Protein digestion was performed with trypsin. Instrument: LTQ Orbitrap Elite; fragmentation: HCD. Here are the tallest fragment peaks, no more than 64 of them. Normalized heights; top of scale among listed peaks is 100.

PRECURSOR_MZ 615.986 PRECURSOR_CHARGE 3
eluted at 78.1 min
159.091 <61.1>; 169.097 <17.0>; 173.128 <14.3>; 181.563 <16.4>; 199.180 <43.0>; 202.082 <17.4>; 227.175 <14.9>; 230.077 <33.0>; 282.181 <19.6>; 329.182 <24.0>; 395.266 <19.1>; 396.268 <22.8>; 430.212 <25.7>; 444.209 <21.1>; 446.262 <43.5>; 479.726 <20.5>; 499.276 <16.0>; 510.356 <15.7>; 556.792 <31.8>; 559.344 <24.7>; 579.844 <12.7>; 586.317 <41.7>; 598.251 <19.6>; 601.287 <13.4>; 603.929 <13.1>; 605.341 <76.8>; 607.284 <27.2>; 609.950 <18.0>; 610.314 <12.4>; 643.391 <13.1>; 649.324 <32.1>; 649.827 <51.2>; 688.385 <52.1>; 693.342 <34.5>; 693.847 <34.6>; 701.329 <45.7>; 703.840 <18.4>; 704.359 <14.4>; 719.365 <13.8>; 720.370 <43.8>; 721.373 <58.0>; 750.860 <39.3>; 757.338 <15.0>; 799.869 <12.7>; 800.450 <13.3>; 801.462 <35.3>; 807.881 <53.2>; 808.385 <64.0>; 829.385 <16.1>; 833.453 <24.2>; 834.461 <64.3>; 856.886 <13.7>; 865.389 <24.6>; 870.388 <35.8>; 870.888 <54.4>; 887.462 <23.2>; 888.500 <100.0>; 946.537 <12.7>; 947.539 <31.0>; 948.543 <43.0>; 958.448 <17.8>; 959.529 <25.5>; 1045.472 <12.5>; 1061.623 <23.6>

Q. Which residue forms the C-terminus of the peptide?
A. Residue: lysine (K).

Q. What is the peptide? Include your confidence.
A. KAEPM(ox)QWASLELPTTK
Assignment confidence: 99%
Other contenders: none found

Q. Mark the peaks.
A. 446.262 is y4, 559.344 is y5, 688.385 is y6, 801.462 is y7, 888.500 is y8, 959.529 is y9, 329.182 is b3, 701.329 is b6, 444.209 is b7(2+), 958.448 is b8, 479.726 is b8(2+), 1045.472 is b9, 750.860 is y13-NH3(2+), 870.388 is b7-NH3, 610.314 is p-NH3(3+), 159.091 is imm. W

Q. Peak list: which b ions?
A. b3, b6, b7, b8 and b9.

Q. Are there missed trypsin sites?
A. Missed after K1; count 1.

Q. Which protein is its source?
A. Cysteine and histidine-rich domain-containing protein 1 (Chordc1, Q9D1P4), residues 306 to 321.